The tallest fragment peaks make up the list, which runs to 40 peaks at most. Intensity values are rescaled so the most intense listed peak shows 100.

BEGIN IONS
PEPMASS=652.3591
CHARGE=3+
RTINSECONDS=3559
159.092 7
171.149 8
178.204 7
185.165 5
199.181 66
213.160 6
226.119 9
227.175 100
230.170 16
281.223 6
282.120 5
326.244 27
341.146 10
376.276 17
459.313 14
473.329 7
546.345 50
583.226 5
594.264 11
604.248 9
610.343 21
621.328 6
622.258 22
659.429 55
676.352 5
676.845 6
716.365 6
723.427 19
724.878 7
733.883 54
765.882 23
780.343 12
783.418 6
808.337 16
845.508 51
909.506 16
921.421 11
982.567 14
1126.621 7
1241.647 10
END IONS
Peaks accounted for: {"227.18": "b2", "199.18": "a2", "659.43": "y4-CH4SO", "733.88": "y11-CH4SO(2+)", "845.51": "y5-CH4SO", "546.35": "y3-CH4SO", "326.24": "b3", "765.88": "y11(2+)", "622.26": "int PQDGSH", "610.34": "y3", "723.43": "y4", "376.28": "y1", "909.51": "b9", "230.17": "intact tag", "982.57": "y6-CH4SO", "459.31": "y2-CH4SO", "1241.65": "y9-CH4SO", "341.15": "int PQD", "1126.62": "y8-CH4SO", "159.09": "imm W", "282.12": "int GSH"}
Interpretation: LLVVPQDGSHWLSM(+15.99)K(+229.16), probability 0.99
Mods: oxidation on M14 and a TMT 6/10/11-plex tag on K15 | Molecular formula: C86[13C]4H144N21[15N]O24S | Calculated mass: 1954.0549 Da | Precursor error: +0.3 ppm | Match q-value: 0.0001

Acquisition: Sample species: Mus musculus. Conditions of this sample: run type: fraction series; material: liver; genotype: Hlcs floxed; time: 24 h fasted; tmt mix: eGFP-injected control and iCre-injected Hlcs liver knockout; fraction: 8. Digestion: trypsin. Spectra were recorded on Orbitrap Fusion Lumos using HCD fragmentation.